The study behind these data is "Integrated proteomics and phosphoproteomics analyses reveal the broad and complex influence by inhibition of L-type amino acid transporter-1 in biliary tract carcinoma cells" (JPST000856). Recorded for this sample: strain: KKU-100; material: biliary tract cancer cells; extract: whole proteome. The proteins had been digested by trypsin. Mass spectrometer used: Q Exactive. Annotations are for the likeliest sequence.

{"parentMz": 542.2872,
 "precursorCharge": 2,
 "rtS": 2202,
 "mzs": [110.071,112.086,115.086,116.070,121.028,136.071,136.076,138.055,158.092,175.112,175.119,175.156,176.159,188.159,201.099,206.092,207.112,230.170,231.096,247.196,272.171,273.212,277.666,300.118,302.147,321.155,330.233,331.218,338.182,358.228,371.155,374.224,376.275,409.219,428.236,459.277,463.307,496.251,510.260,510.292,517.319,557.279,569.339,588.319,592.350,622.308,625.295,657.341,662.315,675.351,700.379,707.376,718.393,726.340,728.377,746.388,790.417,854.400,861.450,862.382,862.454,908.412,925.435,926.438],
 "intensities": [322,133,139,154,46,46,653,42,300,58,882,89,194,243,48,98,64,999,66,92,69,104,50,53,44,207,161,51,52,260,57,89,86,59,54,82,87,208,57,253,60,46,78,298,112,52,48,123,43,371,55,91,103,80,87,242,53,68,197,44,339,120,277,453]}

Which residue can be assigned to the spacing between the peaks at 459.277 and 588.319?
The gap comes to 129.042. The residue that fits is glutamate (E), residue mass 129.043.

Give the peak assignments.
112.086 (immonium R-NH3), 136.076 (immonium Y), 158.092 (y1-NH3), 175.119 (y1), 230.170 (tag ion), 231.096 (internal TE), 321.155 (y2-NH3), 330.233 (a1), 338.182 (y2), 358.228 (b1), 409.219 (y3), 459.277 (b2), 496.251 (y4), 588.319 (b3), 625.295 (y5), 657.341 (b4-H2O), 675.351 (b4), 718.393 (a5), 726.340 (y6), 728.377 (b5-H2O), 746.388 (b5)

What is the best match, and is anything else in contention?
[TMT6plex]-QTESAYR, almost certain

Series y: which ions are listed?
y1, y2, y3, y4, y5 and y6.

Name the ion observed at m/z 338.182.
m/z 338.182: y2, the last 2 residues (YR), charge 1+.